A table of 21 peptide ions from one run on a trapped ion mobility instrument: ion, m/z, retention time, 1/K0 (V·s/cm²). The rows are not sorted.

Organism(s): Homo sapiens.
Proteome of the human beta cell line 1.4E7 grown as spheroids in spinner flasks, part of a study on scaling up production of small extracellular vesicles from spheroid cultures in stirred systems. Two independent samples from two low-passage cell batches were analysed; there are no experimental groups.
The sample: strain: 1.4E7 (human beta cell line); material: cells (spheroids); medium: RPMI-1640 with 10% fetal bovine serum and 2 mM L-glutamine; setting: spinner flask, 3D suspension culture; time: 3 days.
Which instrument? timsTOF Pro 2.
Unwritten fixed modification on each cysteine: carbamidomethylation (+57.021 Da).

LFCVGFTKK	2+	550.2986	22.4	0.881
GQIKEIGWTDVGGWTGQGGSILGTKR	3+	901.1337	33.5	1.087
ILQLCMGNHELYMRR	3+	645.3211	28.1	0.876
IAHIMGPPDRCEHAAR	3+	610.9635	9.9	0.826
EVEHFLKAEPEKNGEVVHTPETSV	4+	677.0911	19.7	0.908
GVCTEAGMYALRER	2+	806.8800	20.9	1.087
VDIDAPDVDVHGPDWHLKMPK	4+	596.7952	30.9	0.849
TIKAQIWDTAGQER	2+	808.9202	20.7	1.022
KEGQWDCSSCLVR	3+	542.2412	17.2	0.786
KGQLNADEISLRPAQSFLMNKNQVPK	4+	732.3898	30.2	0.961
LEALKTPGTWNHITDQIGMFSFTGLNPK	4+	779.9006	40.5	0.996
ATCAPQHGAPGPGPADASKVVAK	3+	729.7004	11.7	0.932
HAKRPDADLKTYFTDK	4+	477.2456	16.1	0.792
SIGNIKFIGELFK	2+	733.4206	39.4	1.051
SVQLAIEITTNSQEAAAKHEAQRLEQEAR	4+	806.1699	32.2	0.980
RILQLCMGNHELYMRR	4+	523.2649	24.2	0.780
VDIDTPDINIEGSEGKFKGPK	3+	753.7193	26.8	0.921
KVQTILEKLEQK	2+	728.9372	24.4	1.010
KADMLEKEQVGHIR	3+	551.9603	11.4	0.815
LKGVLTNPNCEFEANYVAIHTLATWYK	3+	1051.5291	40.7	1.185
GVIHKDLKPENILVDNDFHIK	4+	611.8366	28.2	0.889